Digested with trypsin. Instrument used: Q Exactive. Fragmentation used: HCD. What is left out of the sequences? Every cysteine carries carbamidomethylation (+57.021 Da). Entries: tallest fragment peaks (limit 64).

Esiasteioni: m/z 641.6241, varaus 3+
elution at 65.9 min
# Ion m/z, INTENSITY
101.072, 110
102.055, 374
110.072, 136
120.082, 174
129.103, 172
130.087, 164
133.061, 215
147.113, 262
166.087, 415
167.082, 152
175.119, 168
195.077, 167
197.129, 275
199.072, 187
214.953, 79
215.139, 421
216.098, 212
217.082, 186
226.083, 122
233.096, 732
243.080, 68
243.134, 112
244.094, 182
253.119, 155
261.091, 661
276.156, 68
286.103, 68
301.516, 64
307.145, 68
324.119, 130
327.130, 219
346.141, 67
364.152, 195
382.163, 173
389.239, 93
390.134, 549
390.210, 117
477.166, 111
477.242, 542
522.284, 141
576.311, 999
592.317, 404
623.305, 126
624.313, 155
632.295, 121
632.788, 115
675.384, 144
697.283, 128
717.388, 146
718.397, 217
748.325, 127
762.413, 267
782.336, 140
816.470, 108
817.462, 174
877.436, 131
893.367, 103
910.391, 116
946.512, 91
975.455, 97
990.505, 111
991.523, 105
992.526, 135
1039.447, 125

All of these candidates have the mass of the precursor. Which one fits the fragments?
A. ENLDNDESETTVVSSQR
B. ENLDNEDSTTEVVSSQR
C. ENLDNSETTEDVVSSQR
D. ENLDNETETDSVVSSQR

Option D.

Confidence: 99%
Annotation:
576.311  y5
477.242  y4
102.055  a1
762.413  y7
216.098  a2
244.094  b2
175.119  y1
675.384  y6
877.436  y8
697.283  b6-H2O
226.083  b2-H2O
390.210  y3
101.072  immonium Q